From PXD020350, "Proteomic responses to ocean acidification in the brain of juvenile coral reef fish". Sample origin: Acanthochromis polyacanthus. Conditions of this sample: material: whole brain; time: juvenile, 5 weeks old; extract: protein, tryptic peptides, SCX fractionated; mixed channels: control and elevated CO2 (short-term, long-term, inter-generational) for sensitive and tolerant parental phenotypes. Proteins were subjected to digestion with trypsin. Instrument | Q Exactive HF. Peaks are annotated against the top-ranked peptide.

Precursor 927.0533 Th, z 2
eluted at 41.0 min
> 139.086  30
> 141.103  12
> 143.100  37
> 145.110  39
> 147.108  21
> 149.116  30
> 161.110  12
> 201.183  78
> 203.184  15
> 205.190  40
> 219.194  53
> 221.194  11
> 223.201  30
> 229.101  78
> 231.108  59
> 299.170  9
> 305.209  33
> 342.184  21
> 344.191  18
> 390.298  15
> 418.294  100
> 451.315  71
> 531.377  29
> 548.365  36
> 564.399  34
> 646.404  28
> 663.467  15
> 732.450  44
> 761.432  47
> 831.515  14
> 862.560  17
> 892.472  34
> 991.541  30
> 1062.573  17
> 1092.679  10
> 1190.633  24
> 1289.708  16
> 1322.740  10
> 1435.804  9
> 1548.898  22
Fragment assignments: y1 (451.32), y2 (564.40), y3 (663.47), y5 (862.56), y7 (1092.68), y10 (1435.80), b1 (418.29), b2 (531.38), b3 (646.40), b4 (761.43), b5 (892.47), b6 (991.54), b7 (1062.57), b8 (1190.63), b9 (1289.71), a1 (390.30), int. VAQ (299.17), cleaved tag (305.21)
Top hit: [iTRAQ8plex]-LIDDMVAQVLK[iTRAQ8plex]
Conf.: 99%
Alternative assignments: -
Mods: an iTRAQ 8-plex tag on the N-terminus and an iTRAQ 8-plex tag on K11 | Chemical formula: C69[13C]14H145N19[15N]2O23S | Monoisotopic mass: 1852.0953 Da | Backbone bonds with an ion: 10 of 10 | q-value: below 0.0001 | Residues the ladder does not order: none